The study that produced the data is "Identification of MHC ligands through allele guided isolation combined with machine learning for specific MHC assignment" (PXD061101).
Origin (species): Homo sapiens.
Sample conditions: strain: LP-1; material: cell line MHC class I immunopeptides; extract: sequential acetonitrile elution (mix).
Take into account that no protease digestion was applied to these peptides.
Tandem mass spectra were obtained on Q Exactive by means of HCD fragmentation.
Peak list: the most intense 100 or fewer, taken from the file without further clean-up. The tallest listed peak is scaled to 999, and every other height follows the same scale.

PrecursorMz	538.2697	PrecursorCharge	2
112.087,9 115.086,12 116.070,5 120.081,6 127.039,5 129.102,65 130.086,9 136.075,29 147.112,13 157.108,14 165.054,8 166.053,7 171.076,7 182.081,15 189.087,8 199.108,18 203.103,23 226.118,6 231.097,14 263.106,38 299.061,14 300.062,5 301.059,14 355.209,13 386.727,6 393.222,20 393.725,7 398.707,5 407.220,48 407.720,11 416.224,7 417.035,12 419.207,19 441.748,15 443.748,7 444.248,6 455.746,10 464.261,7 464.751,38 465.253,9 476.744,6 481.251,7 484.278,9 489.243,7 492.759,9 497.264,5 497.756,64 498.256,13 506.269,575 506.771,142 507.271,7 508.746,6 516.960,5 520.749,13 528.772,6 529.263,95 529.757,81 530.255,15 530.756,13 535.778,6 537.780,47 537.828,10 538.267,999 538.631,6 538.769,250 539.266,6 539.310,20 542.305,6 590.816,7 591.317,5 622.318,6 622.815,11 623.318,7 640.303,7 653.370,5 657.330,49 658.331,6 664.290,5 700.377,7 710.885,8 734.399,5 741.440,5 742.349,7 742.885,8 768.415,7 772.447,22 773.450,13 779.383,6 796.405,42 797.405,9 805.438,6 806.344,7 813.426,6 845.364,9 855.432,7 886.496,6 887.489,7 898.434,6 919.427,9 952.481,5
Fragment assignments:
- 806.344: y7+
- 919.427: y8+
- 542.305: b5+
- 157.108: y1-H2O+
- 742.349: y7-CH4SO+
- 855.432: y8-CH4SO+
- 506.269: prec-CH4SO++
- 529.263: prec-H2O++
- 529.757: prec-NH3++
- 538.267: prec++
- 112.087: R-NH3 immonium
- 506.771: prec-CH4SO++ iso1
- 507.271: prec-CH4SO++ iso2
- 530.255: prec-NH3++ iso1
- 530.756: prec-NH3++ iso2
- 538.769: prec++ iso1
- 539.266: prec++ iso2
Proposed sequence: RLNSAPDM[Oxidation]R
Certainty: 0.35
Alternative assignments: RLNSADPM[Oxidation]R 0.25